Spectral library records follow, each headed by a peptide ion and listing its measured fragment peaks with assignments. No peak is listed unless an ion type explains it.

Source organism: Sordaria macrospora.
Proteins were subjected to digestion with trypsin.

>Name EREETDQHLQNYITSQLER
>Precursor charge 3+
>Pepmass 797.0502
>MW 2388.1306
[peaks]
[175.117, 15] y1
[379.209, 4] internal-QHL
[544.233, 5] b4
[545.307, 4] y4
[632.337, 15] y5
[733.383, 62] y6
[742.298, 8] b6-H2O
[760.308, 91] b6
[806.915, 10] y13-NH3++
[846.468, 64] y7
[870.359, 6] b7-H2O
[888.367, 98] b7
[997.429, 37] a8
[1007.423, 12] b8-H2O
[1009.527, 45] y8
[1025.428, 100] b8
[1106.538, 5] y9-NH3
[1123.572, 75] y9
[1138.529, 39] b9
[1234.605, 27] y10-NH3
[1248.540, 4] b10-H2O
[1251.627, 94] y10
[1266.573, 22] b10
[1363.602, 6] b11-NH3
[1364.709, 23] y11
[1380.612, 27] b11
[1543.663, 22] b12
[1629.825, 15] y13
Est. probability: 99%